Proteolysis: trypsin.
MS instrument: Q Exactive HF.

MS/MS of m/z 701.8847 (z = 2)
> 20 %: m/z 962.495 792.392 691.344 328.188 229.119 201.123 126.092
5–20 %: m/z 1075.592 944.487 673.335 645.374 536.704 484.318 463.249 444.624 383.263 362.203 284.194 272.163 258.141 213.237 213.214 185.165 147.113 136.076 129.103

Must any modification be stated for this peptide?
Yes - acetylation on K5.

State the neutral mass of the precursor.
1401.755 Da, calculated as (m/z − 1.00728) × 2.

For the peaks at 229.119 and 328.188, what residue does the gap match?
Peak-to-peak difference 99.069; matches valine (V), residue mass 99.068.

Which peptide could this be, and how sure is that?
VEVIK[+42.0106]TPMTSQK
Match confidence: near certain

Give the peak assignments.
147.113: y1, 362.203: y3, 463.249: y4, 691.344: y6, 792.392: y7, 962.495: y8, 1075.592: y9, 229.119: b2, 328.188: b3, 129.103: y1-H2O, 258.141: y2-NH3, 673.335: y6-H2O, 944.487: y8-H2O, 201.123: a2, 284.194: int IK[+42.0106], 383.263: int VIK[+42.0106], 126.092: Imm-K(ac)-NH3

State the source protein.
Hydroxyacyl-coenzyme A dehydrogenase, mitochondrial (HADH, Q16836), residues 181 to 192.

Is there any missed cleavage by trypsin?
None present.

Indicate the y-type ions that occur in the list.
y1, y3, y4, y6, y7, y8 and y9.